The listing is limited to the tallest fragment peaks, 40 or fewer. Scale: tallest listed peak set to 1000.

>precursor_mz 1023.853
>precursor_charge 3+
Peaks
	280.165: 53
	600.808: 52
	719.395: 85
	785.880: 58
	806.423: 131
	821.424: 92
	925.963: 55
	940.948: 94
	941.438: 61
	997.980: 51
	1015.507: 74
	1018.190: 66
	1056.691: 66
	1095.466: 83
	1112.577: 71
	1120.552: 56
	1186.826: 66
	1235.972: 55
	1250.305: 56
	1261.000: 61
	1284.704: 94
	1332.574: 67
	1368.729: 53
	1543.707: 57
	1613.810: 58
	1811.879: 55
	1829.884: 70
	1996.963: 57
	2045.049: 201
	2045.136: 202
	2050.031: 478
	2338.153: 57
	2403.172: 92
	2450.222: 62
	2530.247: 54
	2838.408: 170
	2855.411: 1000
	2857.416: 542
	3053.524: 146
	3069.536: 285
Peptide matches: {"LTPNLQYFVLHSIAM[+15.9949]TSETTSSTVDGLK": "90%"}
PTMs: oxidation on M15; Formula: C135H217N33O46S; Calculated mass: 3068.5376 Da; Source protein: Rab proteins geranylgeranyltransferase component A 1 (Chm, Q9QXG2); Position in protein: 341-368; Measured neutral mass: 3068.537 Da
Interpreted peaks:
mz,ion
719.395,y7+
806.423,y8+
940.948,y18++
1018.190,parent-NH3+++
1120.552,y21++
1543.707,y15+
2403.172,y22+
2838.408,y26-NH3+
2855.411,y26+
3069.536,parent+

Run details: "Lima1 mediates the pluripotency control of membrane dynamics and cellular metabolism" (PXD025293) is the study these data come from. Sample: Mus musculus. Sample conditions: treatment: proximity-dependent biotinylation of Lima1 interactors; extract: anti-biotin antibody enrichment of biotinylated peptides. Protease: trypsin. The peptides were measured on timsTOF Pro. Peaks come from MaxQuant's processed lists, in which most multiply charged fragments are given as 1+.